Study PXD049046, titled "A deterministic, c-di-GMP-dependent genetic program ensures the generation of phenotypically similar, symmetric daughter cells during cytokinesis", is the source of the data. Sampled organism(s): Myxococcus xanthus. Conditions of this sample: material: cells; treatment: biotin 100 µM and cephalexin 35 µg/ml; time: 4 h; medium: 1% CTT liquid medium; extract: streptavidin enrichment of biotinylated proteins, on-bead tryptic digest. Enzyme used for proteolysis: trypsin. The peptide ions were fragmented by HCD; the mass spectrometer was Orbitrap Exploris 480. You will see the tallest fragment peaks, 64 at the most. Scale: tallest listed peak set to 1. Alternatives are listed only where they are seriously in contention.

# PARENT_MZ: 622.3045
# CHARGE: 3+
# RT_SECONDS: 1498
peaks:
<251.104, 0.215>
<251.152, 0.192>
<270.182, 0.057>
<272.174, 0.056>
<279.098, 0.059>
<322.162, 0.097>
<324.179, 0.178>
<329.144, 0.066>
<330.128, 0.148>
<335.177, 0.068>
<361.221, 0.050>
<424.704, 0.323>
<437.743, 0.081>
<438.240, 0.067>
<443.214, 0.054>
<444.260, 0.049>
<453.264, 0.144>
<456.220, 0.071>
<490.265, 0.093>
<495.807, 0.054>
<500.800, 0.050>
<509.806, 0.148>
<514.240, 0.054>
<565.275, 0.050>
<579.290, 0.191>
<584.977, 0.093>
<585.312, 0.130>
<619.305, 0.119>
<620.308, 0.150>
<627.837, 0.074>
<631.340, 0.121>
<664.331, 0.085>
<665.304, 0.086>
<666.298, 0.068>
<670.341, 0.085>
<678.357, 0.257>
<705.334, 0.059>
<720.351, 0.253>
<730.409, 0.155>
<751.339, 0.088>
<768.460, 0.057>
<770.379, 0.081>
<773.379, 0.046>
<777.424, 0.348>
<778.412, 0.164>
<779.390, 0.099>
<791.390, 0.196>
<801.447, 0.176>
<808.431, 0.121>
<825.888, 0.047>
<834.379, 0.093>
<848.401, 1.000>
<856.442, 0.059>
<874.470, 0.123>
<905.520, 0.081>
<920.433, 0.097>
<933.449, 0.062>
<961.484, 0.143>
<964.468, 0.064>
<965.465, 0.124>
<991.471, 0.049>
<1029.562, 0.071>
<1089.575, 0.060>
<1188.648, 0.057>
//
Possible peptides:
  QLTMLSAEAEATEESVR (0.90)
Modified residues: none | Chemical formula: C76H129N21O31S | Mass error: +1.7 ppm | Bond coverage: 7 of 16 | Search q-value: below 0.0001 | Neutral mass: 1863.892 Da | Residues whose order the peaks leave open: Q1-E8, S15-R17
Labelled peaks: 361.221 y(3), 490.265 y(4), 619.305 y(5), 720.351 y(6), 773.379 y(7)-H2O, 791.390 y(7), 920.433 y(8), 991.471 y(9)
Probably mixed in: IHDNVVVKIPMGVEGMK (3+), giving 251.152 b(2), 335.177 y(3), 579.290 b(5), 620.308 y(6), 678.357 b(6), 777.424 b(7), 848.401 y(8), 905.520 b(8), 961.484 y(9), 1089.575 y(10), 1188.648 y(11)